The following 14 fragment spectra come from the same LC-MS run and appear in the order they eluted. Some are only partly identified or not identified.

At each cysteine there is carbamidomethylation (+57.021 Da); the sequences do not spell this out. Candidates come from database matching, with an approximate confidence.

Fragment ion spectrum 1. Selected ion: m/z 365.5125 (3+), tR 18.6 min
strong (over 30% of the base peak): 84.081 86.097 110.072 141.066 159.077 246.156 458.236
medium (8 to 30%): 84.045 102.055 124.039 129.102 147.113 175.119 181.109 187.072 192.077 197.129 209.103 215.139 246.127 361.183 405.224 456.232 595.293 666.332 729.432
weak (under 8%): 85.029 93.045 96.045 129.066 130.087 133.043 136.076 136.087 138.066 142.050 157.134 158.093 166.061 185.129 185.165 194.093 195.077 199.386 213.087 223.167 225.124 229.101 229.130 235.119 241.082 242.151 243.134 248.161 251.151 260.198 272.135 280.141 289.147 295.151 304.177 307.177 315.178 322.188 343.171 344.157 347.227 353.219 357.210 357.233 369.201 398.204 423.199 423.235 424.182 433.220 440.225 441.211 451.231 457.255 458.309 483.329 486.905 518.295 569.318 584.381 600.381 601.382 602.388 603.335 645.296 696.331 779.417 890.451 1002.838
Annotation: y1 at 175.12 | y2 at 246.16 | y3 at 361.18 | y4 at 458.24 | y5 at 595.29 | y6 at 666.33 | y7 at 779.42 | b2 at 187.07 | y1-NH3 at 158.09 | y2-NH3 at 229.13 | y3-H2O at 343.17 | y3-NH3 at 344.16 | y4-H2O at 440.23 | y4-NH3 at 441.21 | y8-H2O at 890.45 | a2 at 159.08 | IA-CO internal at 157.13 | AH-CO internal at 181.11 | IA internal at 185.13 | AH internal at 209.10 | PN(+0.98) internal at 213.09 | EI-CO internal at 215.14 | EI-H2O internal at 225.12 | HP internal at 235.12 | EI internal at 243.13 | IAH internal at 322.19 | EIAH internal at 451.23 | imm E-H2O at 84.05 | imm L/I at 86.10 | imm E at 102.06 | imm H at 110.07
Rank 1: GEEIAHPN(+0.98)AR
Reliability: 0.99
Mods: deamidation on N8
Matched intensity: 66%
Bond coverage: 8 of 9
Precursor neutral mass: 1093.516 Da
Order not shown by the fragments: G1-E2

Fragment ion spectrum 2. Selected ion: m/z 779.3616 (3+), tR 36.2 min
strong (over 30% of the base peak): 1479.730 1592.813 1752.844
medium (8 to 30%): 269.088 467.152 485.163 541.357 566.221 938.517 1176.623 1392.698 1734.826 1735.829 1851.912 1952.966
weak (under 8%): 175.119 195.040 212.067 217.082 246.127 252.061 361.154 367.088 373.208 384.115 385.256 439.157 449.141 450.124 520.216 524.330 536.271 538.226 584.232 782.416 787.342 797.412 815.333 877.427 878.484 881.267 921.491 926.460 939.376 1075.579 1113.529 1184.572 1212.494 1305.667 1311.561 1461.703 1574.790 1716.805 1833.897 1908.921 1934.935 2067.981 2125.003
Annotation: y1 at 175.12 | y3 at 385.26 | y4 at 541.36 | y8 at 938.52 | y9 at 1075.58 | y10 at 1176.62 | y11 at 1305.67 | y12 at 1392.70 | y13 at 1479.73 | y14 at 1592.81 | y15 at 1752.84 | y16 at 1851.91 | y16 2+ at 926.46 | y17 at 1952.97 | y18 at 2067.98 | y19 at 2125.00 | b2 at 212.07 | b3 at 269.09 | b4 at 384.12 | b5 at 485.16 | b6 at 584.23 | y4-NH3 at 524.33 | y8-NH3 at 921.49 | y14-H2O at 1574.79 | y15-H2O at 1734.83 | y15-NH3 at 1735.83 | y16-H2O at 1833.90 | y17-H2O at 1934.94 | b2-NH3 at 195.04 | b3-NH3 at 252.06 | b4-NH3 at 367.09 | b5-H2O at 467.15 | b6-H2O at 566.22 | DT internal at 217.08 | TVC internal at 361.15
Rank 1: N(-17.03)NGDTVCISSETHPNADRPLR
Reliability: 0.35
Lower-ranked matches: NN(-17.03)GDTVCISSETHPNADRPLR (prob. 0.35)
The site of the modification is ambiguous.
Precursor neutral mass: 2335.063 Da

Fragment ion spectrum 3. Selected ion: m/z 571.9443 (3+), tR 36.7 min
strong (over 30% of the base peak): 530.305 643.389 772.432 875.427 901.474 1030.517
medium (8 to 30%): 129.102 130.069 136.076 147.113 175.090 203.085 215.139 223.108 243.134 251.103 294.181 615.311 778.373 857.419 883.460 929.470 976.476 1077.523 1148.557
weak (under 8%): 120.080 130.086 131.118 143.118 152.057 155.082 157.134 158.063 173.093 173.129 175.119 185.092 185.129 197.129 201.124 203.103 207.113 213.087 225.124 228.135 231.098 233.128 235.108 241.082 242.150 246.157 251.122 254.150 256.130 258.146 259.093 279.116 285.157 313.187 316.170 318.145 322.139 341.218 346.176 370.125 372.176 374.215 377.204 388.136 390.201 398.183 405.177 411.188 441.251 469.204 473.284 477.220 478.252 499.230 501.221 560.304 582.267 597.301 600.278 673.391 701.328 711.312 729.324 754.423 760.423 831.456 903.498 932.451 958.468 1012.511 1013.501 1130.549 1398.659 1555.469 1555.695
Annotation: y1 at 147.11 | y3 at 377.20 | y4 at 478.25 | y5 at 615.31 | y6 at 778.37 | y7 at 875.43 | y8 at 976.48 | y9 at 1077.52 | y10 at 1148.56 | y12 at 1398.66 | b2 at 203.09 | b3 at 316.17 | y1-H2O at 129.10 | y1-NH3 at 130.09 | y2-H2O at 258.15 | y2-NH3 2+ at 130.07 | y5-H2O at 597.30 | y7-H2O at 857.42 | y8-H2O at 958.47 | y10-H2O at 1130.55 | a2 at 175.09 | SYA internal at 322.14 | PYH internal at 398.18 | HTTE internal at 469.20 | TPYH internal at 499.23 | PYHTT internal at 600.28 | PYHTTE internal at 729.32 | imm Y at 136.08
Rank 1: MAISYATTPYHTTEK
Reliability: 0.99
Mods: none
Matched intensity: 37%
Bond coverage: 11 of 14
Precursor neutral mass: 1712.811 Da
Order not shown by the fragments: M1-A2, S4-Y5, T13-E14

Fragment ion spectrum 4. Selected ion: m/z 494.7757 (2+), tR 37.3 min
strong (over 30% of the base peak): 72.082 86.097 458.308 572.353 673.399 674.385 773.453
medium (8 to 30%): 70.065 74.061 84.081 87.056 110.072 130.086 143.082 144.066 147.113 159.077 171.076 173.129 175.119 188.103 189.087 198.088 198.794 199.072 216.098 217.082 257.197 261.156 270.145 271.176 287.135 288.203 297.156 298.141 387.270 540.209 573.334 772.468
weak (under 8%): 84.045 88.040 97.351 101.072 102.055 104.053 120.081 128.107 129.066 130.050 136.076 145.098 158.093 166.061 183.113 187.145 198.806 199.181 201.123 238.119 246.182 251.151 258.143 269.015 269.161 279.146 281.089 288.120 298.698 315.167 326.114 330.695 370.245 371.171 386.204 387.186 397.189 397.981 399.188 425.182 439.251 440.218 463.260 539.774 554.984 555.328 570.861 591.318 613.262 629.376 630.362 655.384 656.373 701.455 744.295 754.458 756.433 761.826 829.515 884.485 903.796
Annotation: y1 at 175.12 | y2 at 288.20 | y3 at 387.27 | y4 at 458.31 | y5 at 573.33 | y6 at 674.39 | y7 at 773.45 | b2 at 216.10 | b3 at 315.17 | y1-NH3 at 158.09 | y2-NH3 at 271.18 | y3-NH3 at 370.25 | y6-H2O at 656.37 | y7-NH3 at 756.43 | b2-H2O at 198.09 | b2-NH3 at 199.07 | b3-H2O at 297.16 | b3-NH3 at 298.14 | b4-NH3 at 399.19 | a1 at 87.06 | a2 at 188.10 | TV-CO internal at 173.13 | TV-H2O internal at 183.11 | TN(+0.98)-CO internal at 189.09 | TV internal at 201.12 | TN(+0.98) internal at 217.08 | TN(+0.98)A internal at 288.12 | VTN(+0.98)A internal at 387.19 | imm V at 72.08 | imm T at 74.06 | imm L/I at 86.10
Rank 1: NTVTN(+0.98)AVLR
Reliability: 0.50
Lower-ranked matches: N(+0.98)TVTNAVLR (prob. 0.40)
The site of the modification is ambiguous.
Precursor neutral mass: 987.537 Da

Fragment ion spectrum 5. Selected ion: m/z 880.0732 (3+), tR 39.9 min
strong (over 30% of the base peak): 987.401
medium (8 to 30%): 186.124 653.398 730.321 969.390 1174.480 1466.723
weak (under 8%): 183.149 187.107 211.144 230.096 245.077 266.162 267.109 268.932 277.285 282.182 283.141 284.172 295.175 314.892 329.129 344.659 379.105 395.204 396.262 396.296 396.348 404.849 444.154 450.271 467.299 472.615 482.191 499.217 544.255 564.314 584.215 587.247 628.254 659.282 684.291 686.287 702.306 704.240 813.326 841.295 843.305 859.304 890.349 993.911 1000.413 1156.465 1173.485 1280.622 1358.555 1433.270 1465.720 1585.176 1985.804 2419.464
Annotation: y2 at 284.17 | y4 at 544.26 | y5 at 659.28 | y6 at 730.32 | y7 at 890.35 | y8 at 987.40 | y9 at 1173.49 | y9 2+ at 587.25 | y11 at 1358.56 | y17 at 1985.80 | b2 at 187.11 | b7 at 653.40 | b15 at 1465.72 | y2-H2O at 266.16 | y3-H2O at 395.20 | y8-H2O at 969.39 | y9-NH3 at 1156.47 | PL-CO internal at 183.15 | GK internal at 186.12 | PL internal at 211.14 | DE internal at 245.08 | EH internal at 267.11 | PLA internal at 282.18 | PGQ internal at 283.14 | PCA internal at 329.13 | GKPL internal at 396.26 | PCAD internal at 444.15 | PGQTD internal at 499.22 | PLAPGQ internal at 564.31 | PGQTDE internal at 628.25 | PCADME internal at 704.24 | b15 iso1 at 1466.72
Rank 1: SVGKPLAPGQTDEGQWPCADMEHK
Reliability: 0.90
Mods: only the fixed ones
Matched intensity: 73%
Bond coverage: 10 of 23
Precursor neutral mass: 2637.198 Da
Order not shown by the fragments: S1-V2, G3-A7, P8-E13, G14-Q15, M21-E22, H23-K24

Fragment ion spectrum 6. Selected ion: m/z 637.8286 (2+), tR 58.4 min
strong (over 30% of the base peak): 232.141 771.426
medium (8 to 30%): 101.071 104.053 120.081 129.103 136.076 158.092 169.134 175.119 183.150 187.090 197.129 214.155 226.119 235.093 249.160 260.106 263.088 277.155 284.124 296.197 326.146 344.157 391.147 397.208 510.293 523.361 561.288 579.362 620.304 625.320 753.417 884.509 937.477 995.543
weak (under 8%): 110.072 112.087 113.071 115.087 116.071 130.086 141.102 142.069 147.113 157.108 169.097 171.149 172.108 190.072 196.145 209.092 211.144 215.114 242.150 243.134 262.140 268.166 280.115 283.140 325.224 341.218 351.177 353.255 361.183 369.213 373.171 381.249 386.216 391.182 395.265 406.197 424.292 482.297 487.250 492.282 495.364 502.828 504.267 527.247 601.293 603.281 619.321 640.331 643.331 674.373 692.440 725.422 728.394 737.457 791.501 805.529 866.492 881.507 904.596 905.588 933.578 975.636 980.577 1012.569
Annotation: y1 at 147.11 | y2 at 262.14 | y3 at 391.18 | y4 at 504.27 | y5 at 561.29 | y6 at 674.37 | y7 at 771.43 | y7 2+ at 386.22 | y8 at 884.51 | y9 at 1012.57 | b2 at 263.09 | b3 at 391.15 | y1-H2O at 129.10 | y1-NH3 at 130.09 | y3-H2O at 373.17 | y7-H2O at 753.42 | y8-H2O at 866.49 | y9-NH3 at 995.54 | a2 at 235.09 | PIG internal at 268.17 | LPIG internal at 381.25 | PIGLE internal at 510.29 | PIGLED internal at 625.32 | imm Q at 101.07 | imm M at 104.05
Rank 1: MMQLPIGLEDK
Reliability: 0.99
Mods: none
Matched intensity: 39%
Bond coverage: 9 of 10
Precursor neutral mass: 1273.643 Da
Order not shown by the fragments: none

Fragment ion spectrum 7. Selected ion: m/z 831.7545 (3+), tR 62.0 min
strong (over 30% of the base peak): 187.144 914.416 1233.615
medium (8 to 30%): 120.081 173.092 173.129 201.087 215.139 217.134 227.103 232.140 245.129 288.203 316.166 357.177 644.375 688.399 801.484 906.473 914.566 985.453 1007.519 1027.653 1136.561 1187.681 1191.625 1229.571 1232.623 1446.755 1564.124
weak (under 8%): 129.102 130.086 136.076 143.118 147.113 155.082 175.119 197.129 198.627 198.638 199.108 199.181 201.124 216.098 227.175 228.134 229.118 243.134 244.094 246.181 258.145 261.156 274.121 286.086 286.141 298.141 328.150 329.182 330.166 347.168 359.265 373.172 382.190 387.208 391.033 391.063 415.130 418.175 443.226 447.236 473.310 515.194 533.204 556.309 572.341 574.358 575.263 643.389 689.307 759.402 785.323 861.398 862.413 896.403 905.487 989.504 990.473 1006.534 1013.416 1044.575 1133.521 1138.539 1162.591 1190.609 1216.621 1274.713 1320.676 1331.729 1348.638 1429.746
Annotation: y1 at 147.11 | y5 at 572.34 | y7 at 801.48 | y9 at 1044.58 | y11 at 1320.68 | b2 at 201.12 | b3 at 258.15 | b4 at 373.17 | y1-H2O at 129.10 | y1-NH3 at 130.09 | a2 at 173.13 | imm F at 120.08
Rank 1: SIGDILESDEIEFNETKPTVQK isolated at M+1
Reliability: 0.90
Mods: none
Matched intensity: 12%
Bond coverage: 8 of 21
Precursor neutral mass: 2492.242 Da (M+1 peak)
Order not shown by the fragments: S1-I2, I5-I11, E12-F13, N14-E15, T16-K17, P18-Q21

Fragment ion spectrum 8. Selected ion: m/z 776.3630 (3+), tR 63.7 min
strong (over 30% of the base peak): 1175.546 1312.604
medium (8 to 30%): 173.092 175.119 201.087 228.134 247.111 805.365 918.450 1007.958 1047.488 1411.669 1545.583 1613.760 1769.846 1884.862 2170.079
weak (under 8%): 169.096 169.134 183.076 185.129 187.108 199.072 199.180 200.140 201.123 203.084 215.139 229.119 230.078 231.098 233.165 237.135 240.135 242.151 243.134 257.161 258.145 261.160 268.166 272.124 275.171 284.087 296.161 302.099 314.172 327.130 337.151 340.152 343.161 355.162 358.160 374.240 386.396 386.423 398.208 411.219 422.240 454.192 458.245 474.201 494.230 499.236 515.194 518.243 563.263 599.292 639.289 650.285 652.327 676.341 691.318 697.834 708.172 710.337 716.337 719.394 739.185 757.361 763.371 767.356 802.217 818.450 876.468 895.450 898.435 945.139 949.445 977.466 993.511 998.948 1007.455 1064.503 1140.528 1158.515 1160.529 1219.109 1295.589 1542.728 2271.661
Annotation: y1 at 175.12 | y4 at 563.26 | y5 at 691.32 | y6 at 805.37 | y7 at 918.45 | y8 at 1047.49 | y9 at 1175.55 | y10 at 1312.60 | y11 at 1411.67 | y12 at 1542.73 | y13 at 1613.76 | y15 at 1769.85 | y16 at 1884.86 | y17 2+ at 1007.46 | b2 at 201.09 | b3 at 314.17 | y9-NH3 at 1158.52 | y10-NH3 at 1295.59 | y11-NH3 2+ at 697.83 | y17-NH3 2+ at 998.95 | b2-H2O at 183.08 | b3-H2O at 296.16 | b8-H2O at 767.36 | a2 at 173.09 | AL internal at 185.13 | LN-CO internal at 200.14 | LD-CO internal at 201.12 | AM internal at 203.08 | LE-CO internal at 215.14 | LN internal at 228.13 | LD internal at 229.12 | VH internal at 237.14 | LE internal at 243.13 | N(+0.98)GV internal at 272.12 | EN(+0.98)G-H2O internal at 284.09 | EN(+0.98)G internal at 302.10 | LEN(+0.98)-H2O internal at 340.15 | N(+0.98)GVA internal at 343.16 | LEN(+0.98) internal at 358.16
Rank 1: EALEN(+0.98)GVAMVHQELNQCLDR
Reliability: 0.90
Mods: deamidation on N5
Matched intensity: 67%
Bond coverage: 15 of 19
Precursor neutral mass: 2326.067 Da
Order not shown by the fragments: E1-A2, G6-V7, C17-D19

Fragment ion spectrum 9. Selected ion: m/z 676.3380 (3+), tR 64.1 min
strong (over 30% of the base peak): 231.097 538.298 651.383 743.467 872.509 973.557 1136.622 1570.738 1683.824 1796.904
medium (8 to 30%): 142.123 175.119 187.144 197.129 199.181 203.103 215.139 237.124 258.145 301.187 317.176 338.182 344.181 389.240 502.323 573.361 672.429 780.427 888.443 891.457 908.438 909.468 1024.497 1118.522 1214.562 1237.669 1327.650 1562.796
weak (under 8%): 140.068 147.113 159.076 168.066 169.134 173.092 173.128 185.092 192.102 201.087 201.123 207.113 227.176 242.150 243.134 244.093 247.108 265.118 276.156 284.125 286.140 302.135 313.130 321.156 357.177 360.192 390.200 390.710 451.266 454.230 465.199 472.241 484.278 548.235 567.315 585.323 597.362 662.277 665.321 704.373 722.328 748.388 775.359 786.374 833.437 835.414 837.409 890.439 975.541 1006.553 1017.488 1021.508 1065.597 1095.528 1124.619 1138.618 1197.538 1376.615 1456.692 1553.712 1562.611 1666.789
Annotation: y1 at 175.12 | y2 at 338.18 | y3 at 451.27 | y4 at 538.30 | y5 at 651.38 | y6 at 780.43 | y7 at 909.47 | y8 at 1024.50 | y9 at 1095.53 | y12 at 1456.69 | y13 at 1570.74 | y14 at 1683.82 | y15 at 1796.90 | b2 at 231.10 | b3 at 344.18 | b6 at 722.33 | b7 at 835.41 | b12 at 1376.62 | y2-NH3 at 321.16 | y7-H2O at 891.46 | y13-NH3 at 1553.71 | y14-NH3 at 1666.79 | y15-NH3 2+ at 890.44 | a2 at 203.10 | IS-CO internal at 173.13 | LI-CO internal at 199.18 | IS internal at 201.12 | EL-CO internal at 215.14 | LI internal at 227.18 | EL internal at 243.13 | E(+21.98)L internal at 265.12 | PAD internal at 284.13
Rank 1: TELINELPADEEISIYR and a sodium ion in place of a proton (+21.982 Da), position not fixed by the fragments
Reliability: 0.90
Precursor neutral mass: 2025.992 Da

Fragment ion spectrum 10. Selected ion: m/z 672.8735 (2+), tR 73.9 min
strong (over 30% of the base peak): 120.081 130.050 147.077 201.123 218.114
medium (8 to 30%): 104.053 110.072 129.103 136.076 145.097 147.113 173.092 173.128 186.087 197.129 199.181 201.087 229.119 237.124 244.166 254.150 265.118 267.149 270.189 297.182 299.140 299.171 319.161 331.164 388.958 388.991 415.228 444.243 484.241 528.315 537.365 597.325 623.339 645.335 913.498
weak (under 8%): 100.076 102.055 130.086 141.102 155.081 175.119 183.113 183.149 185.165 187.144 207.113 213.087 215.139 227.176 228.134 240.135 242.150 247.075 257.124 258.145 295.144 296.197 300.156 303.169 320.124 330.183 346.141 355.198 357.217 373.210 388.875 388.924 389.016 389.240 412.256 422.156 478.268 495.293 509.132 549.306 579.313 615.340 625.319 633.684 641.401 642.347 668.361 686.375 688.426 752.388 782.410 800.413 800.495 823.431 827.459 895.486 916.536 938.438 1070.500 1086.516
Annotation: y1 at 147.08 | y2 at 218.11 | y3 at 319.16 | b2 at 173.09 | b4 at 373.21 | b6 at 615.34 | b7 at 686.38 | b8 at 800.41 | b9 at 913.50 | y1-NH3 at 130.05 | y2-NH3 at 201.09 | y6-NH3 at 642.35 | b2-H2O at 155.08 | b3-H2O at 254.15 | b4-H2O at 355.20 | b5-H2O at 484.24 | b6-H2O at 597.33 | b7-H2O at 668.36 | b8-H2O at 782.41 | b9-H2O at 895.49 | a2 at 145.10 | a3 at 244.17 | LAN internal at 299.17 | LANL internal at 412.26 | imm E at 102.06
Rank 1: ATVTELANLITAQ
Reliability: 0.99
Mods: none
Matched intensity: 40%
Bond coverage: 9 of 12
Precursor neutral mass: 1343.732 Da
Order not shown by the fragments: A1-T2, V3-T4, E5-L6

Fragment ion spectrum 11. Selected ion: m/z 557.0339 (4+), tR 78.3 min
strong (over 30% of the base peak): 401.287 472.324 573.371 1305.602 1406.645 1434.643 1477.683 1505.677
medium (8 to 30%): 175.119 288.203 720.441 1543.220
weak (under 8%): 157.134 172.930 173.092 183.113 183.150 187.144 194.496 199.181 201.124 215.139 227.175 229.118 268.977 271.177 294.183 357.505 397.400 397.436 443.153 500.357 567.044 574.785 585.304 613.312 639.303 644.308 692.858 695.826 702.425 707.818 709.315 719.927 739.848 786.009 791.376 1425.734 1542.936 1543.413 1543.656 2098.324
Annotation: y1 at 175.12 | y2 at 288.20 | y3 at 401.29 | y4 at 472.32 | y5 at 573.37 | y6 at 720.44 | b12 at 1305.60 | b13 at 1434.64 | b14 at 1505.68 | y2-NH3 at 271.18 | y6-H2O at 702.43 | a13 at 1406.65 | a14 at 1477.68 | TA internal at 173.09 | LL-CO internal at 199.18 | LL internal at 227.18
Rank 1: LNQDLVVSPTAEEAFTALLR + a calcium ion in place of two protons (+37.947 Da) (site open)
Reliability: 0.40
Precursor neutral mass: 2224.106 Da

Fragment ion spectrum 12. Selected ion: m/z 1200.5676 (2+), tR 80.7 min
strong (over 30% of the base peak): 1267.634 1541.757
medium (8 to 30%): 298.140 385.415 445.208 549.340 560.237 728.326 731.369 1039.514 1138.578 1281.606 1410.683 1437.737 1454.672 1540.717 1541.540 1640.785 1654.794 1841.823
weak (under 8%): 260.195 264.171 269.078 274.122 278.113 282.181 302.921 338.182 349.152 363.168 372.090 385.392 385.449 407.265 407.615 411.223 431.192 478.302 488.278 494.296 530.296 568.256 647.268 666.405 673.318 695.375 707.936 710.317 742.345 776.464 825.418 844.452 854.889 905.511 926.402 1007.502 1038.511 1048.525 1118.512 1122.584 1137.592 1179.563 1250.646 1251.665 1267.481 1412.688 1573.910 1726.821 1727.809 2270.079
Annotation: y2 at 260.20 | y3 at 407.27 | y4 at 478.30 | y5 at 549.34 | y7 at 776.46 | y8 at 905.51 | y11 at 1281.61 | y13 at 1540.72 | y15 at 1726.82 | y16 at 1841.82 | b3 at 282.18 | b4 at 411.22 | b6 at 673.32 | b10 at 1118.51 | y15-H2O 2+ at 854.89 | b3-H2O at 264.17 | b7-H2O at 742.35 | PAE internal at 298.14 | PAEF internal at 445.21 | PAEFD internal at 560.24 | PAEFDS internal at 647.27
Rank 1: IPAEFDSVMQCTDENIAAFIK isolated at M+1
Reliability: 0.99
Mods: only the fixed ones
Matched intensity: 27%
Bond coverage: 12 of 20
Precursor neutral mass: 2399.121 Da (M+1 peak)
Order not shown by the fragments: I1-A3, S7-V8, M9-Q10, C11-D13, N15-I16, I20-K21

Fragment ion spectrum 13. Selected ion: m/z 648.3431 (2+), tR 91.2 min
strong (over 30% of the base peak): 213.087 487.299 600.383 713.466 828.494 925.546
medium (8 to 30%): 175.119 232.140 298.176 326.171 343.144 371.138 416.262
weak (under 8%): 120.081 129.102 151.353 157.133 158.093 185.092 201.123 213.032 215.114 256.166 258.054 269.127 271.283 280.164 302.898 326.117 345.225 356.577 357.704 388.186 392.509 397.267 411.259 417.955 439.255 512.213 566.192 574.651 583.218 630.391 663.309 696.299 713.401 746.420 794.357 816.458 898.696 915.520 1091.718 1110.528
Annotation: y1 at 175.12 | y2 at 232.14 | y3 at 345.23 | y4 at 416.26 | y5 at 487.30 | y6 at 600.38 | y7 at 713.47 | y8 at 828.49 | y9 at 925.55 | b2 at 258.05 | b3 at 371.14 | b5 at 583.22 | b6 at 696.30 | y1-NH3 at 158.09 | y2-NH3 at 215.11 | b5-NH3 at 566.19 | a3 at 343.14 | PD-CO internal at 185.09 | PD internal at 213.09 | LAA internal at 256.17 | LPD internal at 326.17 | LPDI internal at 439.26
Rank 1: CN(-17.03)LPDILAAIGR
Reliability: 0.75
Precursor neutral mass: 1294.672 Da

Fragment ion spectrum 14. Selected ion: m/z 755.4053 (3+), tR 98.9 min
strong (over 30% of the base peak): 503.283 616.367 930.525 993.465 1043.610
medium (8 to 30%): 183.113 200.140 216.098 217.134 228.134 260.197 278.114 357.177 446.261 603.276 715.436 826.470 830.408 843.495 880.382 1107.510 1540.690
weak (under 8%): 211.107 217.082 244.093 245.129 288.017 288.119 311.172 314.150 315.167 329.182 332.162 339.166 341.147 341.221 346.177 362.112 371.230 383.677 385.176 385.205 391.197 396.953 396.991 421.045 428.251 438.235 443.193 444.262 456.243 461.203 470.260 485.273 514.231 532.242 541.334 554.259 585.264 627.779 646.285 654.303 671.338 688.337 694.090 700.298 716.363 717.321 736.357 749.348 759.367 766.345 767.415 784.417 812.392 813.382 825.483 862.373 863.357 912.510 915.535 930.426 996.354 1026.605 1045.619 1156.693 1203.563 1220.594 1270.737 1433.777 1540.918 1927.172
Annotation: b2 at 245.13 | b3 at 332.16 | b4 at 461.20 | b5 at 532.24 | b6 at 603.28 | b7 at 766.35 | b8 at 880.38 | b9 at 993.47 | y3-NH3 2+ at 200.14 | y7-H2O at 826.47 | b3-H2O at 314.15 | b4-H2O at 443.19 | b5-H2O at 514.23 | b6-H2O at 585.26 | b8-H2O at 862.37 | b8-NH3 at 863.36 | a2 at 217.13
Rank 1: PFSEAAYNILSQVLEGEIKR
Reliability: 0.85
Mods: none
Matched intensity: 20%
Bond coverage: 8 of 19
Precursor neutral mass: 2263.194 Da
Order not shown by the fragments: P1-F2, L10-R20

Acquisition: Enzyme used for proteolysis: trypsin. The data come from Q Exactive.